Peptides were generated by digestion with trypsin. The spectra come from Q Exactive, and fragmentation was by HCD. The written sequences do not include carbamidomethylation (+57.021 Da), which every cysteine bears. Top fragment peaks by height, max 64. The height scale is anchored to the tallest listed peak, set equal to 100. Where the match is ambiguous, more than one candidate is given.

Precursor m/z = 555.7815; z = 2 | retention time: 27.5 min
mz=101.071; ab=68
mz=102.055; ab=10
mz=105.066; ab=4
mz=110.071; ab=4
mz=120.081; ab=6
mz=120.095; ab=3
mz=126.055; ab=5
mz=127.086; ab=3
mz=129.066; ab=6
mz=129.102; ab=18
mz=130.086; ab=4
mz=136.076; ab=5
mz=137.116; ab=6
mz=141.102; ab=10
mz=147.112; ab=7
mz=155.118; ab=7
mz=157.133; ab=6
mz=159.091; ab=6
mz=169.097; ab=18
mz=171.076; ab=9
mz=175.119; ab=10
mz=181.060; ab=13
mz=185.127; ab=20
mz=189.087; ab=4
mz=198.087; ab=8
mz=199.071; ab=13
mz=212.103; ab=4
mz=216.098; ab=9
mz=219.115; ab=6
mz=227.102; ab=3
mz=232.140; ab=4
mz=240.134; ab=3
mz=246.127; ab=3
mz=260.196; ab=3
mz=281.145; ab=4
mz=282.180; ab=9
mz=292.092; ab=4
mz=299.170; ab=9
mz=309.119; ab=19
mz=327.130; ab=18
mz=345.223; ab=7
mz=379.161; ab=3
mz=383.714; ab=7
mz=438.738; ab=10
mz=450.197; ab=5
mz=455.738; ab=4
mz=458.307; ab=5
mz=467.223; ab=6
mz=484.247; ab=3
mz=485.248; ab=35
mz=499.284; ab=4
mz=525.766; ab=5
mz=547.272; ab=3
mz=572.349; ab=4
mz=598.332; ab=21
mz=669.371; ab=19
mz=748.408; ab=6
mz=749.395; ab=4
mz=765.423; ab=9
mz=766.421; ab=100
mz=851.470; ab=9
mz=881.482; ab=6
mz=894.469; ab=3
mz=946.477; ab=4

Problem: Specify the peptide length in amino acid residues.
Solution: It has 9 residues.

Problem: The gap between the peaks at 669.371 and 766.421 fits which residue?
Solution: Between the peaks lies a gap of 97.050, matching proline (P), for which the residue mass is 97.053.

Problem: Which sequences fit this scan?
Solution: ESQPAIWNR[+10.0083] 99%

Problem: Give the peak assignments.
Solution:
- y6, 766.421
- imm(Q), 101.071
- y3, 485.248
- y4, 598.332
- y1, 185.127
- y5, 669.371
- b3-18, 327.130
- int. PA, 169.097
- b2-18, 199.071
- a1, 102.055
- int. PA-28, 141.102
- int. SQ, 216.098
- int. PAI, 282.180
- y2, 299.170
- int. SQ-18, 198.087
- y6^2, 383.714
- imm(W), 159.091
- a2, 189.087
- y6-17, 749.395
- prec-17^2, 547.272

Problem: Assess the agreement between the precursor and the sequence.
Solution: The computed m/z is 555.7819; the error is therefore -0.8 ppm.

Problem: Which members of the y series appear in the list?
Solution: y1, y2, y3, y4, y5 and y6.